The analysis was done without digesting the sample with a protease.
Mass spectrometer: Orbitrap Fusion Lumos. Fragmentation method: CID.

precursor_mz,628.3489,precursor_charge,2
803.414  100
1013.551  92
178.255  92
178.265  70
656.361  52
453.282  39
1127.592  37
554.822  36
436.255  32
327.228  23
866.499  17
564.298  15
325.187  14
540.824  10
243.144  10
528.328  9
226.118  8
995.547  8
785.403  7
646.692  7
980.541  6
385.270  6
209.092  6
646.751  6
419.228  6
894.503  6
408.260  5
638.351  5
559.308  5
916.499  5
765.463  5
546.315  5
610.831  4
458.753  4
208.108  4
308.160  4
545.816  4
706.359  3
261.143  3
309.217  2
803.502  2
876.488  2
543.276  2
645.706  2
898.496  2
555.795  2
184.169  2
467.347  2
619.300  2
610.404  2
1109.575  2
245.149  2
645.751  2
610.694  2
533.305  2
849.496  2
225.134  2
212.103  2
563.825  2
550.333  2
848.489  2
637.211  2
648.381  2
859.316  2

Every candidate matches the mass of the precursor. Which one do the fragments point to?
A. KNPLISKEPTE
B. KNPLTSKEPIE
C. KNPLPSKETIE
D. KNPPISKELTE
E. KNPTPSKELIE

Result: C, KNPLPSKETIE.

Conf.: 99%
Assignments:
NP internal 212.103
b2-H2O+ 225.134
b2-NH3+ 226.118
b2+ 243.144
y2+ 261.143
NPL internal 325.187
b4-NH3+ 436.255
b4+ 453.282
y8++ 458.753
b5-NH3+ 533.305
PSKET internal 543.276
b10-H2O++ 545.816
b10-NH3++ 546.315
b5+ 550.333
b10++ 554.822
y10++ 564.298
PSKETI internal 656.361
y6+ 706.359
b7+ 765.463
y7-H2O+ 785.403
y7+ 803.414
b8-H2O+ 876.488
b8+ 894.503
y8-H2O+ 898.496
y8+ 916.499
b9+ 995.547
y9+ 1013.551
y10-H2O+ 1109.575
y10+ 1127.592